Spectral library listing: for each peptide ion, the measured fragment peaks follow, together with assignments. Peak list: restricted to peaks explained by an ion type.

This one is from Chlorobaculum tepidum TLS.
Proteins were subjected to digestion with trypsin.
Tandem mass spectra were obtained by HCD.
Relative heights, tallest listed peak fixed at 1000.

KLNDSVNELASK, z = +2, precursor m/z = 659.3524
1076.524(1000) y10
1189.607(665) y11
234.145(598) y2
305.182(495) y3
900.443(438) b8
847.453(396) y8
962.480(246) y9
471.256(224) b4
1084.564(223) b10
1013.524(195) b9
650.841(191) precursor-NH3²⁺
418.267(191) y4
657.358(173) b6
650.348(171) precursor-H2O²⁺
450.726(160) b8²⁺
661.352(157) y6
216.134(151) y2-H2O
Reliability: 99%